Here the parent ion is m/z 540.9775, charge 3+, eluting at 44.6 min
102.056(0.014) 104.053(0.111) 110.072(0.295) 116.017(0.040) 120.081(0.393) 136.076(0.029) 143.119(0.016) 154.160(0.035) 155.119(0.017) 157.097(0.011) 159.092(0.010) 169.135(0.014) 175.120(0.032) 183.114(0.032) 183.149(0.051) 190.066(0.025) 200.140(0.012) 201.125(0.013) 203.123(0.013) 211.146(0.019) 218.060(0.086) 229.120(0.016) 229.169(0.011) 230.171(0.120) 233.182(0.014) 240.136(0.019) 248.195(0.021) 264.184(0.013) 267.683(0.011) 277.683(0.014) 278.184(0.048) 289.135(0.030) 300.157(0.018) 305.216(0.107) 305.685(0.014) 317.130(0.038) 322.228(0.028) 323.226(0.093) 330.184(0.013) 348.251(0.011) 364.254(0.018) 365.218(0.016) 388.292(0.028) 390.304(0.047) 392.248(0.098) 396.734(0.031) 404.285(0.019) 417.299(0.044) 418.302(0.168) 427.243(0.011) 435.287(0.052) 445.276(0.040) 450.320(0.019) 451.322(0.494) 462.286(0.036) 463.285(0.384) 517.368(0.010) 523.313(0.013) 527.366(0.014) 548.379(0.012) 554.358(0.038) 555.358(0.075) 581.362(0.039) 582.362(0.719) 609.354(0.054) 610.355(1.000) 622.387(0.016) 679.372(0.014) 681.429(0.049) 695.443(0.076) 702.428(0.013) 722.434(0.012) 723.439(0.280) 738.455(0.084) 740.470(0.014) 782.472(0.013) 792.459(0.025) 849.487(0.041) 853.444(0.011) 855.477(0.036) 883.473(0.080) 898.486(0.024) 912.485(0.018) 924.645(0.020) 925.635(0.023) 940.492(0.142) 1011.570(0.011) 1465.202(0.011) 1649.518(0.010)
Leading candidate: [TMTpro]-SAFLC[Carbamidomethyl]GVMK[TMTpro]
P(correct): 99%
Precursor error: +5.1 ppm; Matched intensity: 68%; Measured neutral mass: 1619.911 Da; Order not shown by the fragments: none
Fragment ions: [(451.322, "y1 +K[TMTpro]"), (582.362, "y2 +M"), (681.429, "y3 +V"), (738.455, "y4 +G"), (898.486, "y5 +C[Carbamidomethyl]"), (1011.570, "y6 +L"), (392.248, "b1 +[TMTpro]-S"), (463.285, "b2 +A"), (610.355, "b3 +F"), (723.439, "b4 +L"), (883.473, "b5 +C[Carbamidomethyl]"), (940.492, "b6 +G"), (445.276, "b2-H2O"), (364.254, "a1"), (435.287, "a2"), (695.443, "a4"), (855.477, "a5"), (157.097, "internal GV"), (190.066, "internal C[Carbamidomethyl]G-CO"), (218.060, "internal C[Carbamidomethyl]G"), (317.130, "internal C[Carbamidomethyl]GV"), (104.053, "imm M"), (120.081, "imm F"), (305.216, "cleaved tag")]

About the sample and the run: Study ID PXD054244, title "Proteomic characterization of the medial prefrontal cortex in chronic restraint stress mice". The origin of the sample is Mus musculus. Sample details: material: medial prefrontal cortex. Digestion: trypsin. Which instrument? Orbitrap Fusion Lumos.